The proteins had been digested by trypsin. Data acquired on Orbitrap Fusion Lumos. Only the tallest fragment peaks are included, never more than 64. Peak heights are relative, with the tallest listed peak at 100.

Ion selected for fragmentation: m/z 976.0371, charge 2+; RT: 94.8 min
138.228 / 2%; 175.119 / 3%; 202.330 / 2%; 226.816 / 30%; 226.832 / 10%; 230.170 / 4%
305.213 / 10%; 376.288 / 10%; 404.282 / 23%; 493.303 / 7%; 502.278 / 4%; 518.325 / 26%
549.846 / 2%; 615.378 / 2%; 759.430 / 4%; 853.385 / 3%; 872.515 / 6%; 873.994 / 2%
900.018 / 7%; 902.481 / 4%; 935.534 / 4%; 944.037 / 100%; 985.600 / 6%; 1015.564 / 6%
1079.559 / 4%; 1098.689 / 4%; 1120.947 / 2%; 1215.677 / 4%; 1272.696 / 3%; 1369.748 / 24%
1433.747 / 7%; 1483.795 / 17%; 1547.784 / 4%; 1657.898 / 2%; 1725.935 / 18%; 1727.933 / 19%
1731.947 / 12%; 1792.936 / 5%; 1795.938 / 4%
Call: (tmtpro)-VNPGSIILSAEMM(ox)LR (prob. 0.50); alternatively (tmtpro)-VNPGSIILSAEM(ox)MLR (prob. 0.45)
These differ only in where the modification sits.
Neutral mass: 1950.060 Da
Ions assigned (first sequence):
mz,ion
175.119,y1
305.213,cleaved tag
376.288,a1
404.282,b1
502.278,y4-CH4SO
518.325,b2
615.378,b3
759.430,b5
853.385,y7
872.515,b6
902.481,y8-CH4SO
944.037,precursor-CH4SO²⁺
985.600,b7
1015.564,y9-CH4SO
1079.559,y9
1098.689,b8
1215.677,y11-CH4SO
1272.696,y12-CH4SO
1369.748,y13-CH4SO
1433.747,y13
1483.795,y14-CH4SO
1547.784,y14